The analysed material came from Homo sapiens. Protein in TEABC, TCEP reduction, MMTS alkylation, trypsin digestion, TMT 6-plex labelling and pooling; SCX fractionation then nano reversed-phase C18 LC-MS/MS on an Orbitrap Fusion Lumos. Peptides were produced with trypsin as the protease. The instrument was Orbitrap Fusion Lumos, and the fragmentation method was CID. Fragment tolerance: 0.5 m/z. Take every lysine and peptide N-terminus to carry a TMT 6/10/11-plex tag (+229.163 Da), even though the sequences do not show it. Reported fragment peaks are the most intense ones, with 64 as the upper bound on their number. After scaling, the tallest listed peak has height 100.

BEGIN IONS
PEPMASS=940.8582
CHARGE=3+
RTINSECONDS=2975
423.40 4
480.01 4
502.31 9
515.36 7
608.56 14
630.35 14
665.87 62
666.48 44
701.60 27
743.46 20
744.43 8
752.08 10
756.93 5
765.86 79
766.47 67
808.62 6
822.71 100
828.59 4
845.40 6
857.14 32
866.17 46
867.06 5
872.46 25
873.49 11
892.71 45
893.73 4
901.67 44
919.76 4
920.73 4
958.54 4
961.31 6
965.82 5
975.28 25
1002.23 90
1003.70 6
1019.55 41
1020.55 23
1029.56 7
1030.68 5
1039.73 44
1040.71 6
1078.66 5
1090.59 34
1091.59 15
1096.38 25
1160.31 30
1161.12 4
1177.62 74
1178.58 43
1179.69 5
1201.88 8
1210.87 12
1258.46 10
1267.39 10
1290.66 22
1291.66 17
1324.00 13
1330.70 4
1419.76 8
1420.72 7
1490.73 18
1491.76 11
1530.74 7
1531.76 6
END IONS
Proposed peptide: RLFAQLAGEDAEISAFELQTILR
Assignment confidence: almost certain, 99%
Runners-up: -
Elemental formula: C124[13C]4H207N32[15N]O38
Calculated mass: 2819.5384 Da
Precursor error: +5.1 ppm
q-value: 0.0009
Peaks accounted for:
ion	m/z
b5++	423.40
b6++	480.01
y4	502.31
b7++	515.36
b9++	608.56
y5	630.35
b10++	665.87
b11++ or y12-H2O++	701.60
y6	743.46
y6 M+1	744.43
b12-H2O++	756.93
b12++	765.86
b13++	822.71
b5	845.40
b14-H2O++	857.14
b14++	866.17
y7	872.46
y7 M+1	873.49
b15++	901.67
b6	958.54
b16++	975.28
y8	1019.55
y8 M+1	1020.55
b7	1029.56
b7 M+1	1030.68
b17++	1039.73
y9	1090.59
y9 M+1	1091.59
b18++	1096.38
b19++	1160.31
y10	1177.62
y10 M+1	1178.58
b20-H2O++	1201.88
b20++	1210.87
b21-H2O++ or b21-NH3++	1258.46
b21++	1267.39
y11	1290.66
y11 M+1	1291.66
b22++	1324.00
b10	1330.70
y12	1419.76
y12 M+1	1420.72
y13	1490.73
y13 M+1	1491.76
b12	1530.74
b12 M+1	1531.76